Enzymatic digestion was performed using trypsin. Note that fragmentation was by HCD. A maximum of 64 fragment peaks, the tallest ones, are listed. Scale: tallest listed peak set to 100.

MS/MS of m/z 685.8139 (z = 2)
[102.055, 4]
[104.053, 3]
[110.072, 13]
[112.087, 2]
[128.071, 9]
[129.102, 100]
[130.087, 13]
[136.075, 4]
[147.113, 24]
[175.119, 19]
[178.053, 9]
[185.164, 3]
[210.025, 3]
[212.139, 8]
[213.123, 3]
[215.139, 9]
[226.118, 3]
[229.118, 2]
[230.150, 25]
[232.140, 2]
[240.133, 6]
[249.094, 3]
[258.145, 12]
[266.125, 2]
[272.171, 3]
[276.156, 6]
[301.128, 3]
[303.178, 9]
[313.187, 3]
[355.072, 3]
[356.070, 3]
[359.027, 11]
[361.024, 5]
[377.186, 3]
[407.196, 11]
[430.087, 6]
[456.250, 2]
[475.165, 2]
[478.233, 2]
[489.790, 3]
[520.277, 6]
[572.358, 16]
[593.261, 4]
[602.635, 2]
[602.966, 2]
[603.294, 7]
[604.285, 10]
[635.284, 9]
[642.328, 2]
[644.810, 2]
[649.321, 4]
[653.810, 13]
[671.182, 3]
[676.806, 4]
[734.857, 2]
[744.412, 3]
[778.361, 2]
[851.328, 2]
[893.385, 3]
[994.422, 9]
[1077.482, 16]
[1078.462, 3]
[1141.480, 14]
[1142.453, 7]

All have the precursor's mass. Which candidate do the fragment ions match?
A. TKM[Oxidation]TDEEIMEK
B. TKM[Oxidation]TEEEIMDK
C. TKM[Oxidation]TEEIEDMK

A = TKM[Oxidation]TDEEIMEK. b and y ions matched in the spectrum: 14 for A, 8 for B and 8 for C.

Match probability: 99%
Assigned peaks: 102.055 E immonium | 104.053 M immonium | 129.102 y1-H2O | 130.087 y1-NH3 | 147.113 y1 | 212.139 b2-H2O | 213.123 b2-NH3 | 230.150 b2 | 258.145 y2-H2O | 276.156 y2 | 313.187 b3-CH4SO | 377.186 b3 | 407.196 y3 | 475.165 int(TDEE) | 478.233 b4 | 520.277 y4 | 593.261 b5 | 635.284 y10^2 | 649.321 y5 | 653.810 p-CH4SO^2 | 676.806 p-H2O^2 | 778.361 y6 | 893.385 y7 | 994.422 y8 | 1077.482 y9-CH4SO | 1078.462 b9-NH3 | 1141.480 y9